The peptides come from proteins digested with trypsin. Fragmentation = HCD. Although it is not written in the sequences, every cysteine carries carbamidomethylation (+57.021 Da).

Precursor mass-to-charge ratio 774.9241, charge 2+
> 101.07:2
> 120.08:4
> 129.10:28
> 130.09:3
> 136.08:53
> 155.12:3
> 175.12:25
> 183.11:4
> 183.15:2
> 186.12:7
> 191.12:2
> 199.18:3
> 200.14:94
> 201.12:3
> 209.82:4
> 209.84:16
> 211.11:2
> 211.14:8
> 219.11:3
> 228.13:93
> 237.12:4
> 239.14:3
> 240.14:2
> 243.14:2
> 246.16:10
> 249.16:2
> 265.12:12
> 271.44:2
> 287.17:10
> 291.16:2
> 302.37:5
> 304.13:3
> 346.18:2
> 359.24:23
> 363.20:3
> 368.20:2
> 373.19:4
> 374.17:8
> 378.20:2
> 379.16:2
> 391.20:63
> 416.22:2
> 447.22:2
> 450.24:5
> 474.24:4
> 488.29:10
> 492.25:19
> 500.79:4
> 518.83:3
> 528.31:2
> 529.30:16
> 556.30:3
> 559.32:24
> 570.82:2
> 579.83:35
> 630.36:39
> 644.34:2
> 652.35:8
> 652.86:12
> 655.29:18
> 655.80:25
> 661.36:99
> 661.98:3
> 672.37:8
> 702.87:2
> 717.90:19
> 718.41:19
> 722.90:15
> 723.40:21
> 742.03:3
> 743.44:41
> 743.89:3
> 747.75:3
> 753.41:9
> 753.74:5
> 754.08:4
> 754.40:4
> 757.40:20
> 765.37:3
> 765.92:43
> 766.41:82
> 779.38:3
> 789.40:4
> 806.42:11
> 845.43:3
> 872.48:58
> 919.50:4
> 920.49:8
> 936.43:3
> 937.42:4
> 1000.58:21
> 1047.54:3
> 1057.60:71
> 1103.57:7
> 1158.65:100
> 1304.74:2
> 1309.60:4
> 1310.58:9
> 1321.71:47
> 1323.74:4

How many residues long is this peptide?
14 residues.

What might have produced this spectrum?
NLYTGKELAAELAR
Probability: 99%
Other possibilities: none close

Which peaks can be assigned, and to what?
136.08: imm Y
175.12: y1
186.12: internal-GK
200.14: a2
211.11: b2-NH3
228.13: b2
237.12: internal-YT-CO
243.14: internal-EL
246.16: y2
265.12: internal-YT
287.17: internal-TGK
359.24: y3
363.20: a3
373.19: b3-H2O
374.17: b3-NH3
378.20: internal-LYT
391.20: b3
416.22: internal-TGKE
450.24: internal-YTGK
474.24: b4-H2O
488.29: y4
492.25: b4
500.79: y9 2+
529.30: y10 2+
559.32: y5
570.82: y11-H2O 2+
579.83: y11 2+
630.36: y6
652.35: b12 2+
652.86: y12-NH3 2+
661.36: y12 2+
717.90: y13 2+
743.44: y7
765.92: precursor-H2O 2+
766.41: precursor-NH3 2+
806.42: b7
872.48: y8
919.50: b8
1000.58: y9
1057.60: y10
1158.65: y11
1321.71: y12

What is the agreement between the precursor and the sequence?
The calculated m/z comes out at 774.9227, for an error of +1.9 ppm.